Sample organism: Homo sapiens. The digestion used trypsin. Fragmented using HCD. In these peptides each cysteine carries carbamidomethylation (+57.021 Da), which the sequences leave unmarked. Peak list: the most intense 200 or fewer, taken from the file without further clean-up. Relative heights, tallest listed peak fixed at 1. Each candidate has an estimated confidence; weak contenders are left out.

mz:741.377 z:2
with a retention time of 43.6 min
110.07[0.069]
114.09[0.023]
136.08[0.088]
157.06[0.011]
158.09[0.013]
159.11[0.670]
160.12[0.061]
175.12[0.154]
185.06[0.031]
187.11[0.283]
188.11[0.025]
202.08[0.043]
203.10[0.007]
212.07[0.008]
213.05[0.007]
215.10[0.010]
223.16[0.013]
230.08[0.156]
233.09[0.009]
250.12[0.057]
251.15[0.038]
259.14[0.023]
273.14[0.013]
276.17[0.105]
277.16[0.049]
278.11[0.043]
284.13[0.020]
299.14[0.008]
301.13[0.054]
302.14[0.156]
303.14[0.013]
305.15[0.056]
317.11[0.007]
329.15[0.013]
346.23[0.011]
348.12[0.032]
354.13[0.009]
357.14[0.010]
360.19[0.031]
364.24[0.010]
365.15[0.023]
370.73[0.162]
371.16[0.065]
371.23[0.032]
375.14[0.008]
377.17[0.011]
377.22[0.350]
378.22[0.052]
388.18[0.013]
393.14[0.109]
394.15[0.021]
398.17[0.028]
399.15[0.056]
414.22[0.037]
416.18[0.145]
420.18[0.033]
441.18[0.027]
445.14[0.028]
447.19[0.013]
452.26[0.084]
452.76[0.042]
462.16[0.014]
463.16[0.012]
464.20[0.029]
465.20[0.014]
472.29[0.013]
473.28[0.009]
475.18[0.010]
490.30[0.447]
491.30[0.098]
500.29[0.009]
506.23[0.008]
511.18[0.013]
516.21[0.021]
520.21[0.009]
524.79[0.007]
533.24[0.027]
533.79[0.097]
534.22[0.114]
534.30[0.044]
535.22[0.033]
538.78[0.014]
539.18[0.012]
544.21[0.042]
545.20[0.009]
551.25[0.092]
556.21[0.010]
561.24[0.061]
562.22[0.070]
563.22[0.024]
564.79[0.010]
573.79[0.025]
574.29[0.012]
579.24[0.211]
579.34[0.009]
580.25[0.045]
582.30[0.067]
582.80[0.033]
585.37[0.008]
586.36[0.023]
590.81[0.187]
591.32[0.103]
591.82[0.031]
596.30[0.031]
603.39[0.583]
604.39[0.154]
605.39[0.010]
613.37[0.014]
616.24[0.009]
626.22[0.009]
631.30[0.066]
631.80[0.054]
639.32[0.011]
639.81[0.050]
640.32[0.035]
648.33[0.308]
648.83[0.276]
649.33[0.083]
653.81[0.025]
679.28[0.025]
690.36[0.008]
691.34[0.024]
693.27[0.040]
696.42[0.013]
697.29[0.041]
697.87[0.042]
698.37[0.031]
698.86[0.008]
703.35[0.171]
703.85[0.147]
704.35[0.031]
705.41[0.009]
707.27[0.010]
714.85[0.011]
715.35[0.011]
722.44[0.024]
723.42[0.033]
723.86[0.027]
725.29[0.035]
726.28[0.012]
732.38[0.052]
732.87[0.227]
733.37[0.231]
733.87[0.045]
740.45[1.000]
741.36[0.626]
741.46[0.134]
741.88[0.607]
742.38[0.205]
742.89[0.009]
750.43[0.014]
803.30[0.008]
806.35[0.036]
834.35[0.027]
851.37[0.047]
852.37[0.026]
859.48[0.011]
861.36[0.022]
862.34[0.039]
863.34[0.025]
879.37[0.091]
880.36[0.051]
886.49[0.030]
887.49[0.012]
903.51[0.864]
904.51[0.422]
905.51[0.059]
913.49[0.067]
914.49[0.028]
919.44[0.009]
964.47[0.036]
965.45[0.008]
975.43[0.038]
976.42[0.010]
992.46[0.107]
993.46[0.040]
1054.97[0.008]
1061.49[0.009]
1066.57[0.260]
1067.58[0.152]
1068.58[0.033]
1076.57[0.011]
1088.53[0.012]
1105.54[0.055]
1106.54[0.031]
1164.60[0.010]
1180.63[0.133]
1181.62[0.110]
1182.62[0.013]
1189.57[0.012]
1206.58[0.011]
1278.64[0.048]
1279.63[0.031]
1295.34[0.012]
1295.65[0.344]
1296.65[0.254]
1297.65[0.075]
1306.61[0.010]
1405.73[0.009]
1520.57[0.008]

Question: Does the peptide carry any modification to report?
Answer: None to report.

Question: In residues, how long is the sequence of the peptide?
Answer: Residues: 12.

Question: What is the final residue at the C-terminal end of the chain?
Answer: Residue: arginine (R).

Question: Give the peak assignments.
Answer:
110.07 immonium H
136.08 immonium Y
158.09 y1-NH3
159.11 a2
160.12 a2+i
175.12 y1
187.11 b2
188.11 b2+i
202.08 internal DN-CO
203.10 internal TT
215.10 internal VD
223.16 internal HL-CO
230.08 internal DN
250.12 internal NY-CO
251.15 internal HL
259.14 y2-NH3
273.14 internal YH-CO
276.17 y2
278.11 internal NY
284.13 b3-H2O
301.13 internal YH
302.14 b3
303.14 b3+i
329.15 internal VDN
360.19 y3-NH3
364.24 internal HLL
370.73 y6^2
371.23 y6^2+i
377.22 y3
378.22 y3+i
388.18 a4
393.14 internal DNY
394.15 internal DNY+i
398.17 b4-H2O
399.15 b4-NH3
414.22 internal YHL
416.18 b4
441.18 internal NYY
452.26 y7^2
452.76 y7^2+i
464.20 internal YYH
465.20 internal YYH+i
472.29 y4-H2O
473.28 y4-NH3
490.30 y4
491.30 y4+i
524.79 y8-H2O^2
533.79 y8^2
534.30 y8^2+i
551.25 a5
556.21 internal DNYY
561.24 b5-H2O
562.22 b5-NH3
563.22 b5-NH3+i
579.24 b5
580.25 b5+i
582.30 y9-NH3^2
585.37 y5-H2O
586.36 y5-NH3
590.81 y9^2
591.32 y9^2+i
591.82 y9^2+2i
603.39 y5
604.39 y5+i
605.39 y5+2i
639.32 y10-H2O^2
639.81 y10-NH3^2
640.32 y10-NH3^2+i
648.33 y10^2
648.83 y10^2+i
649.33 y10^2+2i
697.87 y11^2
698.37 y11^2+i
698.86 y11^2+2i
722.44 y6-H2O
723.42 y6-NH3
725.29 b6-NH3
732.38 prec-H2O^2
732.87 prec-NH3^2
733.37 prec-NH3^2+i
733.87 prec-NH3^2+2i
851.37 a7
852.37 a7+i
861.36 b7-H2O
862.34 b7-NH3
879.37 b7
886.49 y7-NH3
887.49 y7-NH3+i
903.51 y7
904.51 y7+i
905.51 y7+2i
975.43 b8-NH3
992.46 b8
993.46 b8+i
1066.57 y8
1067.58 y8+i
1068.58 y8+2i
1105.54 b9
1106.54 b9+i
1180.63 y9
1206.58 b10
1295.65 y10
1296.65 y10+i
1297.65 y10+2i

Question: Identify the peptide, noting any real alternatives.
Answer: SVDNYYHLLTTR
Estimated confidence: very strong, 99%

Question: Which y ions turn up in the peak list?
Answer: y1, y2, y3, y4, y5, y6, y7, y8, y9, y10 and y11.

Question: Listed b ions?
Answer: b2, b3, b4, b5, b7, b8, b9 and b10.